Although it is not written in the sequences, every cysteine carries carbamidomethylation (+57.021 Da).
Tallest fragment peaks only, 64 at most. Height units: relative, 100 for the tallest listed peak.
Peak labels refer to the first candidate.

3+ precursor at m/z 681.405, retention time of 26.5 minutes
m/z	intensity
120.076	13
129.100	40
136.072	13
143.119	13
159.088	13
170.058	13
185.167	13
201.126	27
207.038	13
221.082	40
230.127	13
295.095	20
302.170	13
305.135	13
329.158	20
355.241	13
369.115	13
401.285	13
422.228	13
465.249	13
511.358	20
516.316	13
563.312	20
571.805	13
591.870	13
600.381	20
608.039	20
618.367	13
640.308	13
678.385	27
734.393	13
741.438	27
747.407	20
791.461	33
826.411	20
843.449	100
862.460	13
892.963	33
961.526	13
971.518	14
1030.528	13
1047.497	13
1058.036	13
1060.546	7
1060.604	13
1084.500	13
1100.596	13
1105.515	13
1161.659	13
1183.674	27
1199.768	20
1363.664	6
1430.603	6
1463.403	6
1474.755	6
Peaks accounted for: 401.285 y_3; 422.228 y_7 2+; 516.316 y_4; 591.870 b_11-NH3 2+; 600.381 b_11 2+; 618.367 b_6; 741.438 y_13 2+; 843.449 y_7; 971.518 y_8; 1183.674 y_10; 1199.768 b_11
Best match: GYKLVGIKLVQPTEDLLR
Probability: 90%
Other candidates: none in contention
PTMs: none
Elemental formula: C94H160N24O26
Monoisotopic mass: 2041.1936 Da
Bonds covered: 7 of 17
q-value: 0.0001

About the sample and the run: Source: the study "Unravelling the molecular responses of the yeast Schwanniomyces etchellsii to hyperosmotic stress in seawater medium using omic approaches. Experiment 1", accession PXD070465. The sample: organism: Schwanniomyces etchellsii; strain: CECT 11406; material: yeast cells. Enzyme used for proteolysis: trypsin. Acquisition was done on TripleTOF 6600+.